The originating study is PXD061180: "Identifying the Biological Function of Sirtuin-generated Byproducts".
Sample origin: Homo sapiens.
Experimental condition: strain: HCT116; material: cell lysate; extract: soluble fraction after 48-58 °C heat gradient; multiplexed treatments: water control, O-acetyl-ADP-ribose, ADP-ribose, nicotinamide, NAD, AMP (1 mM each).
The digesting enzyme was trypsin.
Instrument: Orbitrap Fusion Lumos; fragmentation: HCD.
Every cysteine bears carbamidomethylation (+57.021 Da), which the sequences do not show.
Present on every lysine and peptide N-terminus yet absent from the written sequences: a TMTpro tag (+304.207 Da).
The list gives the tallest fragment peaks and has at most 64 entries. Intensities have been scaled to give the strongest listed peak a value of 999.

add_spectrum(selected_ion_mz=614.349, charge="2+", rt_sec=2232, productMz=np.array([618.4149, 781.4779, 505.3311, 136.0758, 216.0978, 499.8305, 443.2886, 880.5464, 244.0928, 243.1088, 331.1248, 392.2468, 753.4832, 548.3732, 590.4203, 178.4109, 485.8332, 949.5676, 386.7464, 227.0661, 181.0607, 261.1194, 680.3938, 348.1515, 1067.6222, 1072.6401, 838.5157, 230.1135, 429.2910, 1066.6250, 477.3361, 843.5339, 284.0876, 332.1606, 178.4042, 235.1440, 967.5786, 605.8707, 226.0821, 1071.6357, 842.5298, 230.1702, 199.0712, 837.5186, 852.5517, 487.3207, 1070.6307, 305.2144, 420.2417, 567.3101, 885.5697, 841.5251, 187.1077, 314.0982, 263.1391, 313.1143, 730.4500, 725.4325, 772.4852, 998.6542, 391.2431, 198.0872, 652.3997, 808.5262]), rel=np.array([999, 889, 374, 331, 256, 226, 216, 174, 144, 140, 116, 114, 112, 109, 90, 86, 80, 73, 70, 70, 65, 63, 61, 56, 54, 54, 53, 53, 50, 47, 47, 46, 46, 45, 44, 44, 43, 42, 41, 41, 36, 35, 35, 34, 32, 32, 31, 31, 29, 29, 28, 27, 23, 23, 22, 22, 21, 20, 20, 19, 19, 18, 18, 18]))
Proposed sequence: SLIYVSQN
Reliability: near certain, 99%
Runners-up: none
Mods: only the fixed ones
Formula: C49[13C]7H91N11[15N]2O17
Calculated monoisotopic mass: 1226.6831 Da
Share of listed intensity explained: 67%
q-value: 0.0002
Organism: Homo sapiens
Measured neutral mass: 1226.683 Da
Specificity: one end was not made by the enzyme
Identified fragments:
261.12 y2
348.15 y3
392.25 b1
505.33 b2
618.41 b3
781.48 b4
880.55 b5
967.58 b6
243.11 y2-H2O
244.09 y2-NH3
331.12 y3-NH3
487.32 b2-H2O
949.57 b6-H2O
477.34 a2
590.42 a3
753.48 a4
852.55 a5
187.11 internal-VS
198.09 internal-SQ-H2O
216.10 internal-SQ
235.14 internal-YV-CO
263.14 internal-YV
136.08 imm(Y)
305.21 cleaved tag